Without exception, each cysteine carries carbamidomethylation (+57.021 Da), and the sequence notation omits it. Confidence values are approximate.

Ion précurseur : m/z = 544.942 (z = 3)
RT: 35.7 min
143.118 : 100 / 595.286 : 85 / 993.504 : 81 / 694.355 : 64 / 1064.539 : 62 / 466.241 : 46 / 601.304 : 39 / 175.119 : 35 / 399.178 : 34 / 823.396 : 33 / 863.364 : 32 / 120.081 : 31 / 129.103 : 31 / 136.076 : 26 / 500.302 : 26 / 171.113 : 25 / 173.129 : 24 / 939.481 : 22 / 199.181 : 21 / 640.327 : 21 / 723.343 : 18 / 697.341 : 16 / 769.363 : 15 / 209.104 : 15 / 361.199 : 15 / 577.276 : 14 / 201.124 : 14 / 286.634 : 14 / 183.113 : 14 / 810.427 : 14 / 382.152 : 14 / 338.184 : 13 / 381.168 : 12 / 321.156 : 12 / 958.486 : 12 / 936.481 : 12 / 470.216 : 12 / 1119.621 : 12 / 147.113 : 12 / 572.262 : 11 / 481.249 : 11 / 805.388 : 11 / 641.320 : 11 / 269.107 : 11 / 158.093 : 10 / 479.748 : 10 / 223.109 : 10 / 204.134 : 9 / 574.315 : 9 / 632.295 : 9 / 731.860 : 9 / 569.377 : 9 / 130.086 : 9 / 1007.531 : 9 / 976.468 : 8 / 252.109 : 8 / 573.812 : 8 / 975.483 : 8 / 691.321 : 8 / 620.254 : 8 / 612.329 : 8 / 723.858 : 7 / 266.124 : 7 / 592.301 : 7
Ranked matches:
1. AVFNHAGLEVEQYR (confidence 0.99)
Cleavages seen: 11 of 13
Protein: Aspartate aminotransferase (FUG_LOCUS296850, A0A4U9FAG3)
Position in protein: 159-172
Measured neutral mass: 1631.804 Da
Order taken from the database: A1-V2, F3-N4
Matched peaks:
143.118 : 100 a2 / 595.286 : 85 y4 / 993.504 : 81 y8 / 694.355 : 64 y5 / 1064.539 : 62 y9 / 466.241 : 46 y3 / 601.304 : 39 y10++ / 175.119 : 35 y1 / 399.178 : 34 int FNH / 823.396 : 33 y6 / 863.364 : 32 ? / 120.081 : 31 immonium F / 129.103 : 31 ? / 136.076 : 26 immonium Y / 500.302 : 26 ? / 171.113 : 25 b2 / 173.129 : 24 ? / 939.481 : 22 ? / 199.181 : 21 ? / 640.327 : 21 b6 / 723.343 : 18 y12-NH3++ / 697.341 : 16 b7 / 769.363 : 15 ? / 209.104 : 15 int HA / 361.199 : 15 ? / 577.276 : 14 y4-H2O / 201.124 : 14 ? / 286.634 : 14 ? / 183.113 : 14 ? / 810.427 : 14 b8 / 382.152 : 14 ? / 338.184 : 13 y2 / 381.168 : 12 ? / 321.156 : 12 y2-NH3 / 958.486 : 12 ? / 936.481 : 12 y7 / 470.216 : 12 int FNHA / 1119.621 : 12 ? / 147.113 : 12 ? / 572.262 : 11 ? / 481.249 : 11 ? / 805.388 : 11 y6-H2O / 641.320 : 11 ? / 269.107 : 11 ? / 158.093 : 10 y1-NH3 / 479.748 : 10 ? / 223.109 : 10 ? / 204.134 : 9 ? / 574.315 : 9 ? / 632.295 : 9 ? / 731.860 : 9 y12++ / 569.377 : 9 ? / 130.086 : 9 ? / 1007.531 : 9 ? / 976.468 : 8 y8-NH3 / 252.109 : 8 int NH / 573.812 : 8 ? / 975.483 : 8 y8-H2O / 691.321 : 8 ? / 620.254 : 8 ? / 612.329 : 8 a6 / 723.858 : 7 ? / 266.124 : 7 int HAG / 592.301 : 7 y10-H2O++

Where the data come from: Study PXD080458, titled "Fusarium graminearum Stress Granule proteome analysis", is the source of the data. The material is from Fusarium graminearum. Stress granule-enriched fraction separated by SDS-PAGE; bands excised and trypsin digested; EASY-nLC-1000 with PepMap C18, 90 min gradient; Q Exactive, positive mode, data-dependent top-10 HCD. Experimental condition: extract: stress granule-enriched fraction. Digestion enzyme: trypsin. Instrument for these spectra: Q Exactive.